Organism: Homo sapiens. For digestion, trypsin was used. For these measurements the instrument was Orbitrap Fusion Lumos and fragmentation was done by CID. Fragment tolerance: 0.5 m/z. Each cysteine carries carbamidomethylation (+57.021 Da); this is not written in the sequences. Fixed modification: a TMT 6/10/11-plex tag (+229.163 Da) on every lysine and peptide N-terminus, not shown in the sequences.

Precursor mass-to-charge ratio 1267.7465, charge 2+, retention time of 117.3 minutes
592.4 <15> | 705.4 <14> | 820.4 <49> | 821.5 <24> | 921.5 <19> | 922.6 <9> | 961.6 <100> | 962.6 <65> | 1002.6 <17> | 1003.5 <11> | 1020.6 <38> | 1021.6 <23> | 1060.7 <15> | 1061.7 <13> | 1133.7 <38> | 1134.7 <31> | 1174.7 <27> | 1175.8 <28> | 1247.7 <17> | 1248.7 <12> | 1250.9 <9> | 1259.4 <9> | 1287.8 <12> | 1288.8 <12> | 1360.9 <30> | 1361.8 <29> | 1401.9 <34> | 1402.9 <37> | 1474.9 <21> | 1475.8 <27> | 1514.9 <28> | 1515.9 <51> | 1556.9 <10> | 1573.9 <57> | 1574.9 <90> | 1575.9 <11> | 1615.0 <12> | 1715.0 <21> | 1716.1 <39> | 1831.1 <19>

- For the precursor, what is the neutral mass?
  Using (m/z − 1.00728) × 2, the mass is 2533.478 Da.

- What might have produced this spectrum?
  AYQIDTVINLNVPFEVIK (prob. 99%)

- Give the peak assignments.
    592.4 b3
  705.4 b4
  820.4 b5
  821.5 b5+i
  921.5 b6
  922.6 b6+i
  961.6 y6
  962.6 y6+i
  1002.6 b7-18
  1020.6 b7
  1021.6 b7+i
  1060.7 y7
  1061.7 y7+i
  1133.7 b8
  1134.7 b8+i
  1174.7 y8
  1247.7 b9
  1248.7 b9+i
  1287.8 y9
  1288.8 y9+i
  1360.9 b10
  1361.8 b10+i
  1401.9 y10
  1474.9 b11
  1514.9 y11
  1556.9 b12-17
  1573.9 b12
  1715.0 y13

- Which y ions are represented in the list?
  y6, y7, y8, y9, y10, y11 and y13.

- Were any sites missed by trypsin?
  Count: 0.